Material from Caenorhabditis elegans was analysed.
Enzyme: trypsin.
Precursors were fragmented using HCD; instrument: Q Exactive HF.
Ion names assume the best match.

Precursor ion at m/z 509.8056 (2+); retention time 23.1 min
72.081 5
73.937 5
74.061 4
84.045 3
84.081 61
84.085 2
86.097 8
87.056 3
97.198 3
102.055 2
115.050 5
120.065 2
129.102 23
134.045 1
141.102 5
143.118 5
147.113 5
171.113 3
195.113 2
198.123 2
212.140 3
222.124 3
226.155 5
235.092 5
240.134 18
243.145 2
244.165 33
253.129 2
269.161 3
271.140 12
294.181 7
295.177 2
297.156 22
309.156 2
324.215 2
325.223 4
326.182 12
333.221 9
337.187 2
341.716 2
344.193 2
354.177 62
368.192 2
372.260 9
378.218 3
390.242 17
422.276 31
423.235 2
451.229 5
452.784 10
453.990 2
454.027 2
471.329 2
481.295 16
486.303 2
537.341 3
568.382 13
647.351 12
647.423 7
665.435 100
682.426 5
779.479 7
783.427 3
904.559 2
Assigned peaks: 72.08 is imm V | 84.05 is a(1) | 84.08 is imm K-NH3 | 129.10 is y(1)-H2O | 147.11 is y(1) | 195.11 is int. PP | 226.16 is y(2)-H2O | 244.17 is y(2) | 294.18 is int. PPV | 325.22 is int. PVK | 326.18 is a(2) | 333.22 is y(6)++ | 354.18 is b(2) | 372.26 is y(3) | 422.28 is int. PPVK | 423.24 is a(3) | 451.23 is b(3) | 471.33 is y(4) | 568.38 is y(5) | 647.35 is b(5) | 665.44 is y(6)
Rank 1: [-17.0265]-QK[+114.0429]PPVKPK
Certainty: confident, 99%
PTMs: cyclisation to pyroglutamate on the N-terminus and a diglycine remnant of ubiquitin on K2
Chemical formula: C47H79N13O12
Error: -0.5 ppm
Bonds covered: 6 of 7
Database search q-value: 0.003
Protein match: Aminopeptidase-like protein AC3.5 (AC3.5, Q17405)
Location: 63-70
Taxon: Caenorhabditis elegans